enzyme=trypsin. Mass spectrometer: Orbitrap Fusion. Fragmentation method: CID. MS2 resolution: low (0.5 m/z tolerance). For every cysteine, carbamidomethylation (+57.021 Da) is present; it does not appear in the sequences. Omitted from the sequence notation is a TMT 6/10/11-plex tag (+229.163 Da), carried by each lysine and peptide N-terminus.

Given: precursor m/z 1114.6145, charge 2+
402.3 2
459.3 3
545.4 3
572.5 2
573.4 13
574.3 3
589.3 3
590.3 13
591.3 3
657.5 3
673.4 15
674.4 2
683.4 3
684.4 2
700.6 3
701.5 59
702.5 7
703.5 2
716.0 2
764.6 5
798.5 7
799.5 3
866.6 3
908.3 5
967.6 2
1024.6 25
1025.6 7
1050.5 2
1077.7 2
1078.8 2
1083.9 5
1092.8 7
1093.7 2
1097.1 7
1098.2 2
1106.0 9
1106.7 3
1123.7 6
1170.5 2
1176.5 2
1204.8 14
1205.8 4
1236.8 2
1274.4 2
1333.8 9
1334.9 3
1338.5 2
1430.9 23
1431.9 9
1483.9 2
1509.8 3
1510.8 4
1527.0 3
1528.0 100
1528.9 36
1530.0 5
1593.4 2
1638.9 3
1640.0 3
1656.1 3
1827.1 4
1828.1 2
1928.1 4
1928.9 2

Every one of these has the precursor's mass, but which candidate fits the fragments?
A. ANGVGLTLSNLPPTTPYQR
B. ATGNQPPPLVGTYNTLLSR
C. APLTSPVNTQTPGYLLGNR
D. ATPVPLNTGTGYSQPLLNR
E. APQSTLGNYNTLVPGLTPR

B fits best.

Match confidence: 99%
Marked peaks: [(589.3, "y5"), (703.5, "y6"), (866.6, "y7"), (967.6, "y8"), (1024.6, "y9"), (1123.7, "y10"), (1333.8, "y12"), (1430.9, "y13"), (716.0, "y13²⁺"), (1528.0, "y14"), (764.6, "y14²⁺"), (1656.1, "y15"), (1827.1, "y17"), (1928.1, "y18"), (402.3, "b2"), (459.3, "b3"), (573.4, "b4"), (701.5, "b5"), (798.5, "b6"), (1204.8, "b10"), (1106.7, "y10-NH3"), (1510.8, "y14-NH3"), (1638.9, "y15-NH3"), (683.4, "b5-H2O"), (545.4, "a4"), (673.4, "a5"), (1106.0, "precursor-H2O²⁺"), (574.3, "b4 M+1"), (702.5, "b5 M+1"), (799.5, "b6 M+1"), (1025.6, "y9 M+1"), (1205.8, "b10 M+1"), (1431.9, "y13 M+1"), (1528.9, "y14 M+1"), (1828.1, "y17 M+1"), (1928.9, "y18 M+1")]